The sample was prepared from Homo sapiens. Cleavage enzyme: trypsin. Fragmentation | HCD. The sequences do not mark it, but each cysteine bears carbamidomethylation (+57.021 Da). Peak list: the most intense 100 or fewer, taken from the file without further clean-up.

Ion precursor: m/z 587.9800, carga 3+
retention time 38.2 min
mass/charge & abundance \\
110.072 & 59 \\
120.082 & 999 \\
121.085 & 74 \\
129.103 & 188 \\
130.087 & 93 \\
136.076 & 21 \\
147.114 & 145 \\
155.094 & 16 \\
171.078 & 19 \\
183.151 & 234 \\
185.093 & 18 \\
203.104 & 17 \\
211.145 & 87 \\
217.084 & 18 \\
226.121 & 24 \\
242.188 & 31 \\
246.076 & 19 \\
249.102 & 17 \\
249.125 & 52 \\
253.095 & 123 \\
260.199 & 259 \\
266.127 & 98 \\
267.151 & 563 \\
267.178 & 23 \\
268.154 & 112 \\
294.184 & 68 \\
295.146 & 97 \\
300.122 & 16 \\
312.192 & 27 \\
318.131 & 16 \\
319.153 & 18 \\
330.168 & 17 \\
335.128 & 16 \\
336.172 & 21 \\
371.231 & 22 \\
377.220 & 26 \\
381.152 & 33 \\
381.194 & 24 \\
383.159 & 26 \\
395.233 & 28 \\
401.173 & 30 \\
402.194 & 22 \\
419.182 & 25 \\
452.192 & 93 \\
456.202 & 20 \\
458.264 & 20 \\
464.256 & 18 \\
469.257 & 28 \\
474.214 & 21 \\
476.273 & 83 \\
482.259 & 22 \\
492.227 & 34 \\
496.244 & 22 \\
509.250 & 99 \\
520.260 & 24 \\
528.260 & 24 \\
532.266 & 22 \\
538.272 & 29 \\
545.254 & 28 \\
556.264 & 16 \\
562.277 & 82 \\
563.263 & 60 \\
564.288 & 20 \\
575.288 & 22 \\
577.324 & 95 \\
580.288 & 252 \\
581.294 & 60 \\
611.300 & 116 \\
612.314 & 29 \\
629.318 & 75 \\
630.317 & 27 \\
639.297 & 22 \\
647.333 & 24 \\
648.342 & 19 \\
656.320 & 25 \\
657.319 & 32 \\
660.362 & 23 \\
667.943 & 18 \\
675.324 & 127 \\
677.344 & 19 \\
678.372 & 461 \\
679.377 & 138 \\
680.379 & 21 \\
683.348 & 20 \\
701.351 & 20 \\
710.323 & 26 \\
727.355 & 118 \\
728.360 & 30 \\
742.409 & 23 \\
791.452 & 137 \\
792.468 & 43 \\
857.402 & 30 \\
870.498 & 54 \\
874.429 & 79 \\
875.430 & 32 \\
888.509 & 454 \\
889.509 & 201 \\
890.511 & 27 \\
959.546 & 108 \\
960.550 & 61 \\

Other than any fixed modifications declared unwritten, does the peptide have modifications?
None to report.

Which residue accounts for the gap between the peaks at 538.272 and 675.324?
The spacing of 137.052 matches histidine (H), whose residue mass is 137.059.

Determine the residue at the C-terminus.
K = lysine.

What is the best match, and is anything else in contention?
FFKDHQAPLTTSEIK
Probability correct: 99%

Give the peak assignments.
110.072,imm(H)
120.082,imm(F)
121.085,imm(F) 13C
129.103,y1-H2O
130.087,y1-NH3
147.114,y1
183.151,internal PL-CO
185.093,internal TT-H2O
203.104,internal TT
211.145,internal PL
217.084,internal SE
242.188,y2-H2O
253.095,internal DH
260.199,y2
266.127,internal HQ
267.151,a2
268.154,a2 13C
294.184,internal PLT-H2O
295.146,b2
300.122,internal TSE-H2O
312.192,internal PLT
318.131,internal TSE
330.168,internal SEI
371.231,y3-H2O
381.152,internal DHQ
402.194,b6(2+)
419.182,internal TTSE
452.192,internal DHQA
458.264,y4-H2O
476.273,y4
509.250,internal KDHQ
520.260,b4-H2O
528.260,internal FKDH
538.272,b4
577.324,y5
629.318,internal PLTTSE
630.317,internal PLTTSE 13C
647.333,a5
648.342,a5 13C
657.319,b5-H2O
660.362,y6-H2O
675.324,b5
678.372,y6
679.377,y6 13C
680.379,y6 13C2
791.452,y7
857.402,b7-NH3
870.498,y8-H2O
874.429,b7
875.430,b7 13C
888.509,y8
889.509,y8 13C
890.511,y8 13C2
959.546,y9
960.550,y9 13C

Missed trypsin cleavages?
1, located after K3.

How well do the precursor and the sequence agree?
Calculated m/z: 587.9772; error: +4.8 ppm.

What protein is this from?
Adhesion G protein-coupled receptor E1 (ADGRE1, Q14246), residues 494 to 508.

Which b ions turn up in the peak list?
b2, b4, b5, b6 and b7.